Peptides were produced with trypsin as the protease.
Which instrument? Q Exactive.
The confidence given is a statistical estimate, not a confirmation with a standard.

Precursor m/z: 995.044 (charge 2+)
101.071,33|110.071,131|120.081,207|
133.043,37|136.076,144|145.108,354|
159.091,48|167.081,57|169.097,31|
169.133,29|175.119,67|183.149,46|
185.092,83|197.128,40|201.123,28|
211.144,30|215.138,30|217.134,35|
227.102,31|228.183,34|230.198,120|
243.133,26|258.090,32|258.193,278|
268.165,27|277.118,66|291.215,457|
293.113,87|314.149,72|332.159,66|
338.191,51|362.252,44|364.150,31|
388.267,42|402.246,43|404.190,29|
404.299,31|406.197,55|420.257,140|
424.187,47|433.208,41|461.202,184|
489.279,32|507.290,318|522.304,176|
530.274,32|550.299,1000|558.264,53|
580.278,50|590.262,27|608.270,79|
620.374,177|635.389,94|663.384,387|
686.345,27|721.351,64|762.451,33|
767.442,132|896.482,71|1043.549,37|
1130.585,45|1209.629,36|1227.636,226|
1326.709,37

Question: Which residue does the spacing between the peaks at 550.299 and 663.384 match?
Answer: Measured gap 113.085 versus residue mass 113.084: a match to leucine or isoleucine (L/I).

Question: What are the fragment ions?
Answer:
m/z 291.215: y1 +K[+144.1021]
m/z 420.257: y2 +E
m/z 507.290: y3 +S
m/z 620.374: y4 +L
m/z 767.442: y5 +F
m/z 896.482: y6 +E
m/z 1043.549: y7 +F
m/z 1130.585: y8 +S
m/z 1227.636: y9 +P
m/z 1326.709: y10 +V
m/z 258.193: b1 +[+144.1021]-I
m/z 550.299: b3 +YE
m/z 663.384: b4 +L
m/z 762.451: b5 +V
m/z 402.246: y2-H2O
m/z 489.279: y3-H2O
m/z 1209.629: y9-H2O
m/z 230.198: a1
m/z 522.304: a3
m/z 635.389: a4
m/z 167.081: int. PS-H2O
m/z 169.133: int. VP-CO
m/z 185.092: int. PS
m/z 197.128: int. VP
m/z 201.123: int. LS
m/z 215.138: int. EL-CO
m/z 243.133: int. EL
m/z 277.118: int. FE
m/z 293.113: int. YE
m/z 314.149: int. PSF-H2O
m/z 332.159: int. PSF
m/z 364.150: int. SFE
m/z 406.197: int. YEL
m/z 424.187: int. FEF
m/z 461.202: int. PSFE
m/z 608.270: int. PSFEF
m/z 721.351: int. PSFEFL
m/z 120.081: imm F
m/z 136.076: imm Y
m/z 145.108: tag ion

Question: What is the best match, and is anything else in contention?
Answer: [+144.1021]-IYELVPSFEFLSEK[+144.1021], probability 99%

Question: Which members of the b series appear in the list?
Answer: b1, b3, b4 and b5.

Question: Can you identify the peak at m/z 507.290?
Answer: The ion at m/z 507.290 is y3, corresponding to the last 3 residues (SEK), charge 1+.

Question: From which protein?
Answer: Dynein axonemal heavy chain 8 (Dnah8, Q91XQ0), residues 3001 to 3014.

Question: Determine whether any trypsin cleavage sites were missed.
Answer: Zero.